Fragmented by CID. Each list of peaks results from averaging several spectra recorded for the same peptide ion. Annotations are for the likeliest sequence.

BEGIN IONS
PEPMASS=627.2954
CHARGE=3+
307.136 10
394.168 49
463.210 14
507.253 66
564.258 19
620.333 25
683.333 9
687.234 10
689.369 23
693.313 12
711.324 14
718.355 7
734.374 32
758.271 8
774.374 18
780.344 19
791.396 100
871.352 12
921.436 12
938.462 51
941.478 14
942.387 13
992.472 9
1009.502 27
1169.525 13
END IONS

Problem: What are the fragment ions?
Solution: 307.136: y2, 394.168: y3, 463.210: b4, 507.253: y4, 564.258: b5, 620.333: y5, 683.333: a6, 693.313: b6-H2O, 711.324: b6, 734.374: y6, 774.374: y7-NH3, 791.396: y7, 871.352: b7, 921.436: y8-NH3, 938.462: y8, 942.387: b8, 992.472: y9-NH3, 1009.502: y9, 1169.525: y10

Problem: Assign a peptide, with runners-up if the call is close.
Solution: ALYDTFC(+57.02)AFGNILSC(+57.02)K, 0.99

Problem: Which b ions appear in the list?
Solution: b4, b5, b6, b7 and b8.

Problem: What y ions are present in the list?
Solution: y2, y3, y4, y5, y6, y7, y8, y9 and y10.

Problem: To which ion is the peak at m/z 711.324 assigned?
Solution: You are looking at b6 at m/z 711.324, which corresponds to the first 6 residues (ALYDTF), charge 1+.